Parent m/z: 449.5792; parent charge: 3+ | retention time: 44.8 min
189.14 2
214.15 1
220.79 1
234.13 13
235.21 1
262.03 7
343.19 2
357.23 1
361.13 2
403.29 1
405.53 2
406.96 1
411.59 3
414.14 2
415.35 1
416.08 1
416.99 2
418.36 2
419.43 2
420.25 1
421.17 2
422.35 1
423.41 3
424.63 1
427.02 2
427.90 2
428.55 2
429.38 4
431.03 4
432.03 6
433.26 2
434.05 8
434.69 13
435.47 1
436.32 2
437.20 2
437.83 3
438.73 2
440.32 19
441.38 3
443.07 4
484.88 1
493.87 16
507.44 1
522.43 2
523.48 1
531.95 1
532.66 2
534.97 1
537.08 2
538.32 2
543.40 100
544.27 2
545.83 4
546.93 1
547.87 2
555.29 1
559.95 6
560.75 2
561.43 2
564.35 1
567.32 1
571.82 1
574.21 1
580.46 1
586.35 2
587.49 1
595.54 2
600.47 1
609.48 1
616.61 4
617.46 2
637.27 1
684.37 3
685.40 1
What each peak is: 543.40 y10(2+), 440.32 y4, 493.87 y9(2+) or b9-18(2+), 234.13 a2, 262.03 b2, 429.38 y8(2+), 441.38 y4 isotope, 361.13 b3
Proposed peptide: [Carbamidomethyl]-GFVEFAAKPPAR
Confidence: 75%
Next best: none found

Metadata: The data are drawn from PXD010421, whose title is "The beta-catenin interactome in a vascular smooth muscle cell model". Sample organism: Rattus norvegicus. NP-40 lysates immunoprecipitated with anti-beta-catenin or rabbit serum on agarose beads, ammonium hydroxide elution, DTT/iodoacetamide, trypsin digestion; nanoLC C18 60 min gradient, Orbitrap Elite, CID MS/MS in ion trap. Experimental condition: strain: A10 (ATCC CRL-1476); material: aortic vascular smooth muscle cells; medium: high glucose DMEM with 10% fetal bovine serum; treatment: rabbit serum control pull-down; extract: immunoprecipitate eluate. Digestion of the proteins employed trypsin. Data were collected with CID fragmentation on LTQ Orbitrap Elite. Low-resolution MS/MS; allow 0.5 m/z on fragment masses.